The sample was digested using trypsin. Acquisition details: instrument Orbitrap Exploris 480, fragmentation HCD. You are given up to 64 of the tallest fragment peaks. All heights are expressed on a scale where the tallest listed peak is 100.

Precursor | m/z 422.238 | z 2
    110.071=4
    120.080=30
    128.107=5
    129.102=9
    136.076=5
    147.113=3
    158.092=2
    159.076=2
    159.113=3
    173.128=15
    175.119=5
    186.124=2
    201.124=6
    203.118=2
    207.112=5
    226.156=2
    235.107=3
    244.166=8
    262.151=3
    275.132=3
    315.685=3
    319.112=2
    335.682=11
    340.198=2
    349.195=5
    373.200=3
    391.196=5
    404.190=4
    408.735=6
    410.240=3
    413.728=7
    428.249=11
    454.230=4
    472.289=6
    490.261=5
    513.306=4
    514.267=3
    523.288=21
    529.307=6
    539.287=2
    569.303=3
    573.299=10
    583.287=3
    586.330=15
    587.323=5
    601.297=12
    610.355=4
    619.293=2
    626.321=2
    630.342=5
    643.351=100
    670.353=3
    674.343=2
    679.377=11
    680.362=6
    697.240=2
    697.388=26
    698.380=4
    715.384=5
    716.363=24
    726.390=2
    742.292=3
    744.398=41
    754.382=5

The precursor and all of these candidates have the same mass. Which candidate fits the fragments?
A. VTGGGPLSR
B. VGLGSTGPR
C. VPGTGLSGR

Result: A, VTGGGPLSR. Number of matched b and y ions: 8 for A, 2 for B and 2 for C.

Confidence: almost certain
Peaks accounted for:
- 158.092: y1-NH3
- 159.076: internal-TG
- 173.128: a2
- 175.119: y1
- 201.124: b2
- 262.151: y2
- 413.728: precursor-NH3^2
- 472.289: y4
- 529.307: y5
- 569.303: y6-NH3
- 586.330: y6
- 626.321: y7-NH3
- 643.351: y7
- 726.390: y8-H2O
- 744.398: y8